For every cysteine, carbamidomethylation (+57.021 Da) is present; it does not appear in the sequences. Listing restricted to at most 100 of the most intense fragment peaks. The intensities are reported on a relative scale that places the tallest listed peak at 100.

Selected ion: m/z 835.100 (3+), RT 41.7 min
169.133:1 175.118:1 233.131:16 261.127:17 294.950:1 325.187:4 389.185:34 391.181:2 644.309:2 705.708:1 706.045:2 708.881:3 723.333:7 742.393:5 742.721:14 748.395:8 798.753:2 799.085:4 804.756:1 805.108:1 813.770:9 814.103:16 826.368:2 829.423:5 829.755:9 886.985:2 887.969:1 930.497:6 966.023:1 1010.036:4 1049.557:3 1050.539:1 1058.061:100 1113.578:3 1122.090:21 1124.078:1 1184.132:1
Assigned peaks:
175.118	y_1
708.881	y_13++
886.985	y_17++
930.497	y_18++
966.023	y_19++
1058.061	y_21++
705.708	y_21+++
1122.090	y_22++
748.395	y_22+++
261.127	b_2
389.185	b_3
644.309	b_6
1049.557	y_21-NH3++
1113.578	y_22-NH3++
325.187	b_3-CH4SO
233.131	a_2
813.770	precursor-CH4SO+++
829.423	precursor-NH3+++
706.045	y_21+++ iso1
814.103	precursor-CH4SO+++ iso1
829.755	precursor-NH3+++ iso1
Candidate peptides:
1) M[Oxidation]IQPSASGSLVGRENELSAGLSKR	90%
Monoisotopic mass: 2502.2860 Da | Matched intensity: 85% | Cleavages seen: 7 of 23 | Order not fixed by the main ion series: M1-I2, P4-S5, G8-V11, G12-K23

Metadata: The sample derives from Homo sapiens. The protein sample was treated with trypsin for digestion. Spectra were acquired by HCD fragmentation.